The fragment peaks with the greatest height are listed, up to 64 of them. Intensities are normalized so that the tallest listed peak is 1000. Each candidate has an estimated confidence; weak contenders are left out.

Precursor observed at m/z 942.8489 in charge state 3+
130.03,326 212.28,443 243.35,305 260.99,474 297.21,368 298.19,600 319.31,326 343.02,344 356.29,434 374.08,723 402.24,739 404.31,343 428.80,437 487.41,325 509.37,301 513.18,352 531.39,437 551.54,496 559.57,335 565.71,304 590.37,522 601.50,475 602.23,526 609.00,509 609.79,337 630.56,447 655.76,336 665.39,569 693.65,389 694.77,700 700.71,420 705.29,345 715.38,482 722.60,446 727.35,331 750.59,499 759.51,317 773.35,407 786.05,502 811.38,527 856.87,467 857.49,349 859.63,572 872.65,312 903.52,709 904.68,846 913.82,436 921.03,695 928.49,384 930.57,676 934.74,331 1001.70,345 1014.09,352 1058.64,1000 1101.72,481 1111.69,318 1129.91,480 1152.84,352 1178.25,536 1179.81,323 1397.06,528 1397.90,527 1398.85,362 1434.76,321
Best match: NAYRDIAVLNAGAGLVVAGAAGSLAEGVAR - 99%
Elemental formula: C122H204N38O39; Bonds covered: 12 of 29; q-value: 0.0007; Taxon: Methylorubrum extorquens; Precursor neutral mass: 2825.525 Da; Residues whose order the peaks leave open: N1-V8, L9-A11, G12-A13, G14-L15, V16-A18, G22-S23, G27-R30
Interpreted peaks: 402.24 [y4], 531.39 [y5], 601.50 [b11++], 602.23 [y6], 665.39 [b13++], 715.38 [y7], 750.59 [b15++], 859.63 [y9], 903.52 [b8], 913.82 [b19++], 930.57 [y10], 1001.70 [y11], 1058.64 [y12]

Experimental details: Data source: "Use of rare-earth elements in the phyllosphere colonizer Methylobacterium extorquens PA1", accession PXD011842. The sample analysed here came from Methylorubrum extorquens PA1. Recorded for this sample: strain: PA1; material: bacterial cells. Proteolysis was carried out with trypsin. The instrument was Orbitrap Fusion, and the fragmentation method was HCD. Fragments were measured at unit resolution, so match them within 0.5 m/z.